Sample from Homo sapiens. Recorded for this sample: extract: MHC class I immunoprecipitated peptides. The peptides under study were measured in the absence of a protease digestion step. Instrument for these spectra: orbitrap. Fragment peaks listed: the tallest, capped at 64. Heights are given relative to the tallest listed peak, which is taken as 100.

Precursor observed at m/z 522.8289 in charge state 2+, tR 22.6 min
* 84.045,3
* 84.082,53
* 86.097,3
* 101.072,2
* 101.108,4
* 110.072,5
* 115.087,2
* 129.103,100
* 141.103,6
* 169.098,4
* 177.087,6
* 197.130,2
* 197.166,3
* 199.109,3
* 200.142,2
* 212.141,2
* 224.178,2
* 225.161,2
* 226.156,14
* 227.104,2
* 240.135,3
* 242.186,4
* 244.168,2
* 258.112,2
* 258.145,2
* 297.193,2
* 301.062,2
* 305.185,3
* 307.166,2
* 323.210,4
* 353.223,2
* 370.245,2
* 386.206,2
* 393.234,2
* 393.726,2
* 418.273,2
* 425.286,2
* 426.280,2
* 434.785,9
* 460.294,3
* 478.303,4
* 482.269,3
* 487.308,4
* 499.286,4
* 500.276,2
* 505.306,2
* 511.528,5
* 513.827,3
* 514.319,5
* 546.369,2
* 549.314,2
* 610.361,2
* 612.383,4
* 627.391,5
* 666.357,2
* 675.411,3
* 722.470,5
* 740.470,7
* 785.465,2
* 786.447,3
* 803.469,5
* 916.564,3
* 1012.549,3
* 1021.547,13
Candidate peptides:
1) KLQEKLKSA, probability 0.90
Modifications: none
Calculated monoisotopic mass: 1043.6339 Da
Mass error: +8.9 ppm
Matched intensity: 44%
Bonds covered: 8 of 8
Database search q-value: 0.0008
Taxon: Homo sapiens
Observed mass: 1043.643 Da
Order taken from the database: none
Matched peaks: immonium E-H2O = 84.045, immonium K-NH3 = 84.082, immonium L/I = 86.097, immonium Q = 101.072, a1 = 101.108, y2 = 177.087, b2-H2O = 224.178, b2-NH3 = 225.161, b2 = 242.186, y3 = 305.185, b3-NH3 = 353.223, b3 = 370.245, internal QEK = 386.206, y7-H2O++ = 393.234, y7-NH3++ = 393.726, y4 = 418.273, b7-NH3++ = 426.280, b7++ = 434.785, b8++ = 478.303, b4-NH3 = 482.269, b4 = 499.286, precursor-H2O++ = 513.827, precursor-NH3++ = 514.319, y5 = 546.369, b5-NH3 = 610.361, b5 = 627.391, y6 = 675.411, b6-H2O = 722.470, b6 = 740.470, y7-H2O = 785.465, y7-NH3 = 786.447, y7 = 803.469, y8 = 916.564